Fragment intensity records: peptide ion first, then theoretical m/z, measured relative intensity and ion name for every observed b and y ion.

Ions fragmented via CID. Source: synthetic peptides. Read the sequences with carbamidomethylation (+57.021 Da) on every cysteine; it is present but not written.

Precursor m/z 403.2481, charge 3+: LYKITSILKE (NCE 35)
  148.060 : 2.0 [y1]
  195.123 : 1.0 [y3++]
  251.665 : 7.0 [y4++]
  276.155 : 4.0 [y2]
  277.155 : 8.0 [b2]
  295.181 : 4.0 [y5++]
  310.194 : 7.0 [b5++]
  345.705 : 3.0 [y6++]
  353.710 : 5.0 [b6++]
  389.239 : 39.0 [y3]
  410.252 : 2.0 [b7++]
  466.794 : 56.0 [b8++]
  502.324 : 10.0 [y4]
  518.334 : 4.0 [b4]
  530.842 : 2.0 [b9++]
  547.826 : 100.0 [y9++]
  589.356 : 11.0 [y5]
  619.381 : 4.0 [b5]
  690.403 : 2.0 [y6]
  706.413 : 7.0 [b6]
  803.487 : 2.0 [y7]
  819.497 : 2.0 [b7]
  932.582 : 1.0 [b8]

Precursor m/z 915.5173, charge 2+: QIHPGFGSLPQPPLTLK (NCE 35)
  361.245 : 11.1 [y3]
  379.209 : 16.7 [b3]
  469.248 : 11.1 [b9++]
  571.381 : 5.6 [y5]
  575.845 : 11.1 [y11++]
  668.434 : 61.1 [y6]
  726.417 : 50.0 [y14++]
  737.373 : 5.6 [b7]
  785.922 : 27.8 [b15++]
  794.946 : 61.1 [y15++]
  824.405 : 16.7 [b8]
  842.464 : 22.2 [b16++]
  851.488 : 27.8 [y16++]
  893.545 : 66.7 [y8]
  937.489 : 11.1 [b9]
  1006.630 : 11.1 [y9]
  1093.662 : 11.1 [y10]
  1150.683 : 16.7 [y11]
  1162.600 : 22.2 [b11]
  1297.751 : 5.6 [y12]
  1354.773 : 16.7 [y13]
  1451.826 : 100.0 [y14]

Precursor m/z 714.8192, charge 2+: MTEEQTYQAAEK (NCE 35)
  233.095 : 10.5 [b2]
  276.155 : 15.8 [y2]
  347.193 : 31.6 [y3]
  362.138 : 7.9 [b3]
  418.230 : 57.9 [y4]
  469.733 : 10.5 [y8++]
  491.181 : 29.0 [b4]
  534.254 : 2.6 [y9++]
  546.288 : 57.9 [y5]
  598.775 : 26.3 [y10++]
  619.239 : 36.8 [b5]
  649.299 : 39.5 [y11++]
  709.352 : 42.1 [y6]
  810.399 : 100.0 [y7]
  883.350 : 21.1 [b7]
  938.458 : 84.2 [y8]
  1011.409 : 26.3 [b8]
  1067.500 : 71.0 [y9]
  1082.446 : 21.1 [b9]
  1153.483 : 23.7 [b10]
  1196.543 : 50.0 [y10]
  1282.526 : 23.7 [b11]
  1297.591 : 7.9 [y11]

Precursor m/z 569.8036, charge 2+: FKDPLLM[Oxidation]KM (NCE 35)
  244.629 : 2.0 [b4++]
  276.171 : 35.0 [b2]
  278.153 : 6.0 [y2]
  326.182 : 4.0 [y5++]
  391.198 : 62.0 [b3]
  425.189 : 10.0 [y3]
  488.250 : 2.0 [b4]
  495.278 : 15.0 [b8++]
  496.269 : 15.0 [y8++]
  538.273 : 89.0 [y4]
  601.334 : 5.0 [b5]
  651.357 : 4.0 [y5]
  714.419 : 16.0 [b6]
  748.410 : 100.0 [y6]
  861.454 : 13.0 [b7]
  863.437 : 51.0 [y7]
  989.549 : 3.0 [b8]

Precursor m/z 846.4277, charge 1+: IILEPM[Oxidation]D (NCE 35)
  281.080 : 5.0 [y2]
  378.133 : 100.0 [y3]
  469.302 : 2.0 [b4]
  507.176 : 5.0 [y4]
  620.260 : 9.0 [y5]
  713.390 : 5.0 [b6]
  733.344 : 3.0 [y6]

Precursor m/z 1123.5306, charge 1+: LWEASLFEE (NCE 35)
  424.171 : 3.0 [y3]
  429.213 : 5.0 [b3]
  500.250 : 9.0 [b4]
  537.255 : 4.0 [y4]
  587.282 : 9.0 [b5]
  624.288 : 12.0 [y5]
  695.325 : 17.0 [y6]
  700.366 : 56.0 [b6]
  824.367 : 18.0 [y7]
  847.435 : 75.0 [b7]
  976.477 : 100.0 [b8]
  1010.447 : 1.0 [y8]

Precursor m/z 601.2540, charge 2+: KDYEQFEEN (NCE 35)
  244.129 : 22.0 [b2]
  262.103 : 17.0 [y2]
  391.146 : 16.0 [y3]
  406.185 : 7.0 [b6++]
  407.193 : 11.0 [b3]
  470.706 : 4.0 [b7++]
  535.227 : 18.0 [b8++]
  536.235 : 35.0 [b4]
  538.214 : 65.0 [y4]
  664.294 : 71.0 [b5]
  666.273 : 29.0 [y5]
  795.316 : 10.0 [y6]
  811.362 : 61.0 [b6]
  940.405 : 75.0 [b7]
  958.379 : 3.0 [y7]
  1069.447 : 100.0 [b8]
  1073.406 : 1.0 [y8]

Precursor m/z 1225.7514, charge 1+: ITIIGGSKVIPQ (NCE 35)
  642.382 : 2.0 [b7]
  770.477 : 8.0 [b8]
  785.452 : 1.0 [y8]
  869.545 : 41.0 [b9]
  982.630 : 100.0 [b10]
  1079.682 : 4.0 [b11]

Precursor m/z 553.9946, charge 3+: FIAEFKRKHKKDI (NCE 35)
  261.160 : 4.0 [b2]
  375.224 : 1.0 [y3]
  461.239 : 2.0 [b4]
  462.791 : 2.0 [y7++]
  503.319 : 2.0 [y4]
  510.803 : 15.0 [b8++]
  526.838 : 4.0 [y8++]
  600.372 : 6.0 [y9++]
  640.378 : 2.0 [y5]
  643.380 : 5.0 [b10++]
  664.893 : 6.0 [y10++]
  700.412 : 100.0 [y11++]
  707.427 : 6.0 [b11++]
  756.954 : 7.0 [y12++]
  764.941 : 5.0 [b12++]

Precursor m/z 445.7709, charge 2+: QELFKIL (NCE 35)
  132.102 : 13.0 [y1]
  245.186 : 25.0 [y2]
  258.108 : 12.0 [b2]
  260.678 : 5.0 [y4++]
  317.220 : 19.0 [y5++]
  323.682 : 3.0 [b5++]
  371.193 : 32.0 [b3]
  373.281 : 100.0 [y3]
  380.224 : 31.0 [b6++]
  381.742 : 1.0 [y6++]
  518.261 : 4.0 [b4]
  520.349 : 35.0 [y4]
  633.433 : 25.0 [y5]
  646.356 : 9.0 [b5]
  759.440 : 16.0 [b6]
  762.476 : 1.0 [y6]

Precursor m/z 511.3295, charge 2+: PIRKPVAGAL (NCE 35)
  203.139 : 3.0 [y2]
  211.144 : 3.0 [b2]
  260.160 : 1.0 [y3]
  331.198 : 3.0 [y4]
  346.234 : 7.0 [b6++]
  367.245 : 18.0 [b3]
  381.753 : 43.0 [b7++]
  406.261 : 1.0 [y8++]
  410.264 : 32.0 [b8++]
  445.782 : 100.0 [b9++]
  462.803 : 2.0 [y9++]
  495.340 : 13.0 [b4]
  527.319 : 5.0 [y6]
  592.393 : 1.0 [b5]
  655.414 : 4.0 [y7]
  691.461 : 23.0 [b6]
  762.498 : 12.0 [b7]
  811.515 : 7.0 [y8]
  819.520 : 4.0 [b8]
  890.557 : 2.0 [b9]

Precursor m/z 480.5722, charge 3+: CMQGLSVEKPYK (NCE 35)
  147.113 : 5.8 [y1]
  268.166 : 4.3 [y4++]
  292.078 : 18.8 [b2]
  310.176 : 2.9 [y2]
  332.687 : 2.9 [y5++]
  382.221 : 11.6 [y6++]
  407.229 : 23.2 [y3]
  420.137 : 14.5 [b3]
  425.737 : 44.9 [y7++]
  510.790 : 89.8 [y9++]
  517.244 : 5.8 [b9++]
  535.324 : 18.8 [y4]
  565.770 : 100.0 [b10++]
  574.819 : 75.3 [y10++]
  590.242 : 31.9 [b5]
  640.339 : 31.9 [y11++]
  647.302 : 15.9 [b11++]
  664.366 : 30.4 [y5]
  677.275 : 13.0 [b6]
  763.435 : 10.1 [y6]
  850.467 : 11.6 [y7]
  905.386 : 1.4 [b8]